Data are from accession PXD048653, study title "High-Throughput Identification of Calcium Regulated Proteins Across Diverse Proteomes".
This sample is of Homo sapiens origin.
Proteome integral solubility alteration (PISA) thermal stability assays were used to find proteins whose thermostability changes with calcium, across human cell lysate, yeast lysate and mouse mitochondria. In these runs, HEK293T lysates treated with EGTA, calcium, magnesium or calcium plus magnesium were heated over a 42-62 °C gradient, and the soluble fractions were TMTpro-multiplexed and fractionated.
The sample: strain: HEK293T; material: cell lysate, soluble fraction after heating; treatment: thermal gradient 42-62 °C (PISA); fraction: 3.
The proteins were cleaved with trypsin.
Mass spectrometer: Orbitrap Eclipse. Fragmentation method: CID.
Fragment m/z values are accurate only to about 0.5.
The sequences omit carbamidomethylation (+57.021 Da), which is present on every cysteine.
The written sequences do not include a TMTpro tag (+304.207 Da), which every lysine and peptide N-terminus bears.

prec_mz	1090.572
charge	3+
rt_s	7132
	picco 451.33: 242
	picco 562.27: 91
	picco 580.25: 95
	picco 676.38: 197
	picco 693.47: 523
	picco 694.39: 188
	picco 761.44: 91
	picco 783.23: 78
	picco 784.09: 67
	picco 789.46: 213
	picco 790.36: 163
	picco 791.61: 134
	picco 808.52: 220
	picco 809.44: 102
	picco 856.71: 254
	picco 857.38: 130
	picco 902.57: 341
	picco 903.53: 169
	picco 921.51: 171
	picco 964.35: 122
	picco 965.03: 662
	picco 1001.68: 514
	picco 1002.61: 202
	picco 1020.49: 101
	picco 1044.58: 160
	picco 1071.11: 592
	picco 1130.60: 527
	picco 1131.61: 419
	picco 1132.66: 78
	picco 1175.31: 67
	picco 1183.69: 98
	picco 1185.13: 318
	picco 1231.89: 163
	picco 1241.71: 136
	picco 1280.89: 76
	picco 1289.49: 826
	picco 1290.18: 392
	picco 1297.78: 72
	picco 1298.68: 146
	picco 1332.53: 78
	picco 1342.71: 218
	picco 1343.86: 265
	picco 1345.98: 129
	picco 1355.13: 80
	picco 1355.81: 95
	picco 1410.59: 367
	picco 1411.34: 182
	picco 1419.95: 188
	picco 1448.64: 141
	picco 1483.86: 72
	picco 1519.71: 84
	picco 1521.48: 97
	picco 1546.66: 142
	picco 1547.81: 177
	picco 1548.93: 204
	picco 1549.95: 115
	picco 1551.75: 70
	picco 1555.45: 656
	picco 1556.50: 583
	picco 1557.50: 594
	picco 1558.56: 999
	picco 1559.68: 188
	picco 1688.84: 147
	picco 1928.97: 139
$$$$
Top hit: QENILVEPDTDEQRDYVIDLEK
Reliability: 0.99
Elemental formula: C130[13C]14H231N31[15N]4O50
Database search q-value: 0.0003
From protein: DNA replication complex GINS protein SLD5 (GINS4, Q9BRT9)
Location: 179-200
Organism: Homo sapiens
Order not fixed by the main ion series: Q1-E2, P8-D9, T10-D11, E12-R14, Y16-V17
Peaks accounted for: y1 451.33 | b2 562.27 | y2 580.25 | b3 676.38 | y3 693.47 | y3 13C 694.39 | a4 761.44 | b4 789.46 | y4 808.52 | y4 13C 809.44 | y11++ 856.71 | b5 902.57 | y5 921.51 | y13++ 964.35 | b6 1001.68 | b7 1130.60 | b7 13C 1131.61 | b17++ 1175.31 | y7 1183.69 | b18++ 1231.89 | b19++ 1289.49 | y19++ 1297.78 | y8 1298.68 | b9 1342.71 | b20++ or y20-H2O++ 1345.98 | y20++ 1355.13 | b21++ 1410.59